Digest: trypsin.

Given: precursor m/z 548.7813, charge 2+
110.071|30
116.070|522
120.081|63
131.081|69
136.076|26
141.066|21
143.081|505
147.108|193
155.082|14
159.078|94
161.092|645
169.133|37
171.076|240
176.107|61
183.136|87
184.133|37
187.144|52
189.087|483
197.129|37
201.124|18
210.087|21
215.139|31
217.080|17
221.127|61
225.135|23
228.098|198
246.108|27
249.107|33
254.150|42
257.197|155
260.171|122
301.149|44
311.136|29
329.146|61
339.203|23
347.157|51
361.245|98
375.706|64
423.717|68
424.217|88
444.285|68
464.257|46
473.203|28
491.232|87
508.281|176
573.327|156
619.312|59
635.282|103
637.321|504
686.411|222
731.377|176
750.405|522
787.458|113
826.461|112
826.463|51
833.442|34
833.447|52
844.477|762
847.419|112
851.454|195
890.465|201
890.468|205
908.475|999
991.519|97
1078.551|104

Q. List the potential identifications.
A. STGTLEM(ox)TLK - 0.99

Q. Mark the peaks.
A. [(131.081, "internal TG-CO"), (141.066, "internal TG-H2O"), (159.078, "internal TG"), (161.092, "a2"), (171.076, "b2-H2O"), (187.144, "internal TL-CO"), (189.087, "b2"), (197.129, "internal TL-H2O"), (215.139, "internal TL"), (228.098, "b3-H2O"), (246.108, "b3"), (329.146, "b4-H2O"), (347.157, "b4"), (361.245, "y3"), (375.706, "y6++"), (508.281, "y4"), (573.327, "y5-CH4SO"), (619.312, "y5-H2O"), (637.321, "y5"), (686.411, "y6-CH4SO"), (750.405, "y6"), (787.458, "y7-CH4SO"), (833.442, "y7-H2O"), (844.477, "y8-CH4SO"), (851.454, "y7"), (890.465, "y8-H2O"), (908.475, "y8"), (991.519, "y9-H2O")]

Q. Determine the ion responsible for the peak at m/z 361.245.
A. That's y3 at m/z 361.245, in other words the last 3 residues (TLK), charge 1+.

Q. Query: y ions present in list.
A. y3, y4, y5, y6, y7 and y8.

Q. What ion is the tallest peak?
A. m/z 908.475 is due to y8, that is, the last 8 residues (GTLEMTLK), charge 1+.

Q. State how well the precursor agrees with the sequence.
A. The calculated m/z comes out at 548.7814, for an error of -0.1 ppm.